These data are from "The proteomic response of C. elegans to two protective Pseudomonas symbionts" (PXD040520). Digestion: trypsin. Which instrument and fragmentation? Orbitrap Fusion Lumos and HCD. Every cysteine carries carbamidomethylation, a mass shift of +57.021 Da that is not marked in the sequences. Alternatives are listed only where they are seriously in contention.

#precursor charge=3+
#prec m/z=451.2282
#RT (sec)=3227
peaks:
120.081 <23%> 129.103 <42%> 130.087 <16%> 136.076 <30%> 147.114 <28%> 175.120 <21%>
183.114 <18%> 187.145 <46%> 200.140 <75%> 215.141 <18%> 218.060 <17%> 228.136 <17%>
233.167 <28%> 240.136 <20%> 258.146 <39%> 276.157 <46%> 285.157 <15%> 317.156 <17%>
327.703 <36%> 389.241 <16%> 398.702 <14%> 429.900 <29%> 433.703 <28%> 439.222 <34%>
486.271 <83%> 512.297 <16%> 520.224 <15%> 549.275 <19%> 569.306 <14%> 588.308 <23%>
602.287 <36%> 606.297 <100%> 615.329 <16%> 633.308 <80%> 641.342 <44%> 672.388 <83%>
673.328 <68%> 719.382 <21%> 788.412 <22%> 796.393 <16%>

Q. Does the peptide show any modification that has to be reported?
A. Yes, list oxidation on M5.

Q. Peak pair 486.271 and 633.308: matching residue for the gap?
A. The interval measures 147.037 and matches methionine (M) with oxidation, residue mass 147.035.

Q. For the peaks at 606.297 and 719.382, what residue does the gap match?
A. The spacing comes out at 113.085. That corresponds to leucine or isoleucine (L/I), residue mass 113.084.

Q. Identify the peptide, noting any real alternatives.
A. IRSEM(+15.99)IGCIEK - high

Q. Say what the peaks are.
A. 606.297: y5; 486.271: b4; 633.308: b5; 276.157: y2; 129.103: y1-18; 258.146: y2-18; 429.900: prec-64^3; 147.114: y1; 719.382: y6; 549.275: y4; 317.156: b5^2; 389.241: y3; 130.087: y1-17; 520.224: internal RSEM(+15.99); 569.306: b5-64

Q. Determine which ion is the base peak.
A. m/z 606.297 is y5: the last 5 residues (GCIEK), charge 1+.

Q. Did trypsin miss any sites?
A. Cleavage did not occur after R2; the total is 1.

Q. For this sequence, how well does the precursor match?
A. That is an error of -0.6 ppm, since the calculated m/z is 451.2285.